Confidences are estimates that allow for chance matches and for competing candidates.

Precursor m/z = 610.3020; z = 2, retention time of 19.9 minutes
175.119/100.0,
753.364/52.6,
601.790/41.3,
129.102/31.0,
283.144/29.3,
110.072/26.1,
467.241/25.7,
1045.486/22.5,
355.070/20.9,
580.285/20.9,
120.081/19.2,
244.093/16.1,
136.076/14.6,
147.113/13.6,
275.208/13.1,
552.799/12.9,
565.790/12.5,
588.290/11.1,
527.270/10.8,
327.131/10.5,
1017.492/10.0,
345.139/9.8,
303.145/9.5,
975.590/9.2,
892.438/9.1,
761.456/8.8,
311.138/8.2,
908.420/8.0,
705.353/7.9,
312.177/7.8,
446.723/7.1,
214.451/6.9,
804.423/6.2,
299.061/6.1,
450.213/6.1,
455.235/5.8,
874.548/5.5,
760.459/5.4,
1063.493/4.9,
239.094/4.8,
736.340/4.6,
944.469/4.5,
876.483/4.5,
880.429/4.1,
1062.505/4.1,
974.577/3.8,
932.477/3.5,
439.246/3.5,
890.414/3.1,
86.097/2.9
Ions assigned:
110.072 → imm H
120.081 → imm F
136.076 → imm Y
175.119 → y1
244.093 → int. EN
283.144 → a2
311.138 → b2
312.177 → y2
327.131 → int. ENT-H2O
345.139 → int. ENT
439.246 → a3
446.723 → y7-NH3++
450.213 → b3-NH3
455.235 → y7++
467.241 → b3
527.270 → y4
601.790 → p-NH3++
736.340 → y6-NH3
753.364 → y6
880.429 → a7
890.414 → b7-H2O
892.438 → y7-NH3
908.420 → b7
1017.492 → a8
1045.486 → b8
Potential peptides:
- FYRPENTHR	0.99
Elemental formula: C54H78N18O15 | Mass error: +0.0 ppm | Explained intensity: 66% | Backbone bonds with an ion: 5 of 8 | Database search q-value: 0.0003 | Protein: DNA (cytosine-5)-methyltransferase 1 (Dnmt1, P13864) | Position in protein: 1024-1032 | Measured neutral mass: 1218.589 Da | Stretches of unproven order: F1-Y2, P4-E5, N6-T7

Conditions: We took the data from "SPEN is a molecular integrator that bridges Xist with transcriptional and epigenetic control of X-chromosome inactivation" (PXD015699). Sample origin: Mus musculus. Conditions of this sample: material: nuclear extract; extract: GFP-trap immunoprecipitate. The proteins underwent trypsin digestion. Acquisition details: instrument Q Exactive HF-X, fragmentation HCD.